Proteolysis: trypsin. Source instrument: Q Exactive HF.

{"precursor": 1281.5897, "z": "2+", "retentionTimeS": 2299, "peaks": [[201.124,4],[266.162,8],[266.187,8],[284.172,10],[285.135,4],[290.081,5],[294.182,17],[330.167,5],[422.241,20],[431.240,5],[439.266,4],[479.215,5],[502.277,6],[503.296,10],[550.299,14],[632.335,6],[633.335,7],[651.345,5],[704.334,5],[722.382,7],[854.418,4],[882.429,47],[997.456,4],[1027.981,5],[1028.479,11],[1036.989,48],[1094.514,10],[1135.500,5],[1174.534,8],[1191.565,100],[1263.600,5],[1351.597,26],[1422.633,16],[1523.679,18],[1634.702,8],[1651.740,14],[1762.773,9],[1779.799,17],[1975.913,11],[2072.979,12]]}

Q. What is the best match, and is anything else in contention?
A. TVEC(cam)PPVQQTAC(cam)PPDSYETQVR (0.99)

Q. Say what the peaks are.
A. {"y4": 503.296, "y5": 632.335, "y7": 882.429, "y8": 997.456, "y9": 1094.514, "y10": 1191.565, "y11": 1351.597, "y12": 1422.633, "y13": 1523.679, "y14": 1651.740, "y15": 1779.799, "y17": 1975.913, "y18": 2072.979, "y18^2+": 1036.989, "b2": 201.124, "b3": 330.167, "y10-NH3": 1174.534, "y14-NH3": 1634.702, "y15-NH3": 1762.773, "y18-H2O^2+": 1027.981, "y18-NH3^2+": 1028.479, "EC(cam) internal": 290.081, "PPV internal": 294.182, "PPVQ internal": 422.241, "PPVQQ internal": 550.299, "PPVQQT internal": 651.345}

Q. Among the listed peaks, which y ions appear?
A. y4, y5, y7, y8, y9, y10, y11, y12, y13, y14, y15, y17 and y18.